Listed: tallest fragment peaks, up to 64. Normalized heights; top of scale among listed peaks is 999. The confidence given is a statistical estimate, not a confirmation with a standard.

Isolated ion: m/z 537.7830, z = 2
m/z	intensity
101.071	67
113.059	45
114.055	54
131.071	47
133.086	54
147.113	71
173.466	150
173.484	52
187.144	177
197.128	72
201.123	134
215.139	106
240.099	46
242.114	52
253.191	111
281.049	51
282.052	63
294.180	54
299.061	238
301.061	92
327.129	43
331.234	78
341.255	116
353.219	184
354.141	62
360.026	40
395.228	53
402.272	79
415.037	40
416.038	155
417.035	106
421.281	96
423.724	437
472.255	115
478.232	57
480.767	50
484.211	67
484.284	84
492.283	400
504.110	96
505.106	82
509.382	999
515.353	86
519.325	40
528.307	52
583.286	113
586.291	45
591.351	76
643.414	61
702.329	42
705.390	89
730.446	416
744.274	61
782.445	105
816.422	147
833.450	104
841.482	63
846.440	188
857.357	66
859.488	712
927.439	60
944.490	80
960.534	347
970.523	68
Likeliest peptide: (ac)-AQQNVPTFK (99%)
Elemental formula: C48H75N13O15
Monoisotopic mass: 1073.5506 Da
Precursor mass error: +0.8 ppm
Cleavages seen: 8 of 8
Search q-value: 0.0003
Taxon: Schizosaccharomyces japonicus
Measured neutral mass: 1073.551 Da
Residues whose order the peaks leave open: none
Ions assigned: 101.071 = imm Q | 114.055 = b1 | 147.113 = y1 | 242.114 = b2 | 294.180 = y2 | 395.228 = y3 | 472.255 = y8-H2O++ | 484.211 = b4 | 492.283 = y4 | 583.286 = b5 | 591.351 = y5 | 705.390 = y6 | 816.422 = y7-NH3 | 833.450 = y7 | 944.490 = y8-NH3

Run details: The specimen is from Schizosaccharomyces japonicus. Recorded for this sample: material: vegetative cells; genotype: Pab2-TurboID fusion; treatment: bait: Pab2-TurboID proximity labeling; extract: streptavidin enrichment of biotinylated proteins. Cleaved with trypsin. Data were collected with HCD fragmentation on Orbitrap Fusion.